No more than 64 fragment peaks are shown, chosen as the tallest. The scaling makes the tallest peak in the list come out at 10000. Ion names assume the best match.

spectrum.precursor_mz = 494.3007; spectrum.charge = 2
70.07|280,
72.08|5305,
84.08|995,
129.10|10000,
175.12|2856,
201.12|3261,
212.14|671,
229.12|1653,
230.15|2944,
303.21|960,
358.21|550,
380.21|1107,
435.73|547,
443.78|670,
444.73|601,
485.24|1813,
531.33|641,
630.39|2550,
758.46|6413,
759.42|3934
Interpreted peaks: {"y1 +R": 175.12, "y2 +K": 303.21, "y4 +EV": 531.33, "y5 +V": 630.39, "y6 +Q": 758.46, "y7(2+) +K": 443.78, "b2 +TK": 230.15, "b3 +Q": 358.21, "b2-18": 212.14, "internal-VE-28": 201.12, "internal-VE": 229.12, "imm(V)": 72.08, "imm(K-17)": 84.08}
Sequence: TKQVEVKR
Est. probability: 0.99
Alternative assignments: n/a
Mods: none; Chemical formula: C42H78N14O13; Mass error: -0.4 ppm; Explained intensity: 62%; Backbone bonds with an ion: 6 of 7; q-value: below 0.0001; From protein: SH3b domain-containing protein (PP_1245, Q88NG4); Location: 134-141; Organism: Pseudomonas putida; Observed mass: 986.587 Da

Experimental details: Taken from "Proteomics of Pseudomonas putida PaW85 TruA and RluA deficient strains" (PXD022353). The sample comes from Pseudomonas putida KT2440. Sample conditions: strain: PaW85 (KT2440 isogenic); material: whole cells; genotype: wild type; medium: M9 glucose + casamino acids; time: mid-log phase. Proteolysis was carried out with trypsin. The experiment used LTQ Orbitrap XL as its mass spectrometer.